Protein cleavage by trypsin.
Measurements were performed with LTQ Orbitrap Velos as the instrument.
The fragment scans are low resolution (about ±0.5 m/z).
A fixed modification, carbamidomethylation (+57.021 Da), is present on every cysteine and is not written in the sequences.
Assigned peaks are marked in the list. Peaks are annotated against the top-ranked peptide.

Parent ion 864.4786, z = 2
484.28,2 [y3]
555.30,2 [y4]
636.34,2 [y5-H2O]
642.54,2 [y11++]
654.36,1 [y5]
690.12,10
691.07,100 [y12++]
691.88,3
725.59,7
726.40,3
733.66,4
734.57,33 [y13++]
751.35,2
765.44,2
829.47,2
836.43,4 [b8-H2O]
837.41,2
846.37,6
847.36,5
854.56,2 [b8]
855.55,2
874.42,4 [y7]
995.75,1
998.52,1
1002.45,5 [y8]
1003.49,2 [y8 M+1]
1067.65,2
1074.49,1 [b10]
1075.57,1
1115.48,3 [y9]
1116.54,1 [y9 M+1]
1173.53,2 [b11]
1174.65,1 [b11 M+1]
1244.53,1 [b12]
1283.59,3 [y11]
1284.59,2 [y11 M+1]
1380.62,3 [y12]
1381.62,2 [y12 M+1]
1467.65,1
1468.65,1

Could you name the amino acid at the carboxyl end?
It is arginine (R).

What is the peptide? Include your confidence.
FLSPPALQGYVAWLR[Label:13C(6)15N(4)] (99%)

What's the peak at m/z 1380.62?
The m/z 1380.62 peak is y12, meaning the last 12 residues (PPALQGYVAWLR), charge 1+.

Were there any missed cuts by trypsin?
No site was missed.

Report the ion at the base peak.
The signal at m/z 691.07 is annotated y12++: the last 12 residues (PPALQGYVAWLR), charge 2+.

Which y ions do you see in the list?
y3, y4, y5, y7, y8, y9, y11, y12 and y13.